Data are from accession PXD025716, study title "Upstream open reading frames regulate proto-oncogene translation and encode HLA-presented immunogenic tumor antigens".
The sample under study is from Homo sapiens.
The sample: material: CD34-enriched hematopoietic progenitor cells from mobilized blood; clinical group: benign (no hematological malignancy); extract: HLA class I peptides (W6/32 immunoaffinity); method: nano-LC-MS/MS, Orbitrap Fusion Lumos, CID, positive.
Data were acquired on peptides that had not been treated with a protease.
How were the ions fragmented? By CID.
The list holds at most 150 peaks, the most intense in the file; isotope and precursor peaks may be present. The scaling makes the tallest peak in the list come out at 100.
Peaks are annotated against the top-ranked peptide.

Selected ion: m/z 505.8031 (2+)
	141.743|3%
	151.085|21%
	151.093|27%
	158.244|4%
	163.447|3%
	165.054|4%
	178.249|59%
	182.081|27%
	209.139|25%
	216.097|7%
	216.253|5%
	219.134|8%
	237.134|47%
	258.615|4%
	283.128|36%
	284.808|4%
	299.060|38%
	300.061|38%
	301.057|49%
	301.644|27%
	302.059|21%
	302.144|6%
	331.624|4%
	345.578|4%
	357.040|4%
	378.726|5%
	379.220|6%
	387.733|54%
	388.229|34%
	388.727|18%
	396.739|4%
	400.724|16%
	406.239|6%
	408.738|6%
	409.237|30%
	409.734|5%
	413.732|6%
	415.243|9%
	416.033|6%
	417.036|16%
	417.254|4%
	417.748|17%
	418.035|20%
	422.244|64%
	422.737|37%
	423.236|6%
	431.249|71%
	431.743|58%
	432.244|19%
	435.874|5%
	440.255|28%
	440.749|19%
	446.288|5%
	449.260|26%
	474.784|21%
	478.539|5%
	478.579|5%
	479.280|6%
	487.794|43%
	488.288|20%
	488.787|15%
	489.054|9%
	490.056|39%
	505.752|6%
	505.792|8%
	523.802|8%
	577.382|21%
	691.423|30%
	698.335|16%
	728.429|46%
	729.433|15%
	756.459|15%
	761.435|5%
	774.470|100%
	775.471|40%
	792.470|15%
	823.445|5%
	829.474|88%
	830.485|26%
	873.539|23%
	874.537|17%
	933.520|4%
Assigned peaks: a2+ at 209.139; y2+ at 219.134; b2+ at 237.134; b7-NH3++ at 388.229; b7-NH3++ isotope at 388.727; b7++ at 396.739; b8-H2O++ at 431.249; b8-NH3++ at 431.743; b8-NH3++ isotope at 432.244; b8++ at 440.255; b4-H2O+ at 446.288; b5+ at 577.382; b6+ at 691.423; y7-H2O+ at 756.459; y7+ at 774.470; y7+ isotope at 775.471; b7+ at 792.470; y8+ at 873.539; y8+ isotope at 874.537
Hits:
- HVKVLNTSL (99%)
Elemental formula: C45H79N13O13 | Matched intensity: 34% | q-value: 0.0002 | From protein: Gamma-interferon-inducible protein 16 (IFI16, Q16666) | Residues: 241-249 | Taxon: Homo sapiens | Observed mass: 1009.592 Da | Residues the ladder does not order: K3-L5